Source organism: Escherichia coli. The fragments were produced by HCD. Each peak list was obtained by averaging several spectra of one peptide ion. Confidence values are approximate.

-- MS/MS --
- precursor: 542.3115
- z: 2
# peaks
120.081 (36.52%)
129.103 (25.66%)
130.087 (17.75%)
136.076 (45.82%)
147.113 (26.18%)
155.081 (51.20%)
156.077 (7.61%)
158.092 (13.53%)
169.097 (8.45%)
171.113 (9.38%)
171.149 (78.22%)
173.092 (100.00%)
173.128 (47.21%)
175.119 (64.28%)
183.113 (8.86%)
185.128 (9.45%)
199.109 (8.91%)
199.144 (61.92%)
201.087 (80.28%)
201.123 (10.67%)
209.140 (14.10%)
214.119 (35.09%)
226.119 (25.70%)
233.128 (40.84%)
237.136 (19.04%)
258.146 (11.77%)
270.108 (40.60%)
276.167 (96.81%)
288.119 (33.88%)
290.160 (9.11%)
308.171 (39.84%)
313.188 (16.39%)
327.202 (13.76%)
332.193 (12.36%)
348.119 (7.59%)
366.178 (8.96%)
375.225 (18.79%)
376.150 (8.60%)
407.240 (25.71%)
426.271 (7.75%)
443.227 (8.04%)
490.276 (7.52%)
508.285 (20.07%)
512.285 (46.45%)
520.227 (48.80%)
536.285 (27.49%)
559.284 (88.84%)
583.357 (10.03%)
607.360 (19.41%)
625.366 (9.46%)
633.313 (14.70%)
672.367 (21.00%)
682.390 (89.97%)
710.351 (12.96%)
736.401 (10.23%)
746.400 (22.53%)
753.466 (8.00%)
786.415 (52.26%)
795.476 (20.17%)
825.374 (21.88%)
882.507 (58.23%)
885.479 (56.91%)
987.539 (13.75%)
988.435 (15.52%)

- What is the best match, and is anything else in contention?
  VVVNLPADTR 99%

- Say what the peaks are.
  * 175.12 = y1
* 276.17 = y2
* 559.28 = y5
* 672.37 = y6
* 786.42 = y7
* 885.48 = y8
* 199.14 = b2
* 158.09 = y1-NH3
* 171.15 = a2
* 270.11 = int ADT-H2O
* 288.12 = int ADT
* 313.19 = int VVN
* 327.20 = int VNL
* 426.27 = int VVNL

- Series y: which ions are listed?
  y1, y2, y5, y6, y7 and y8.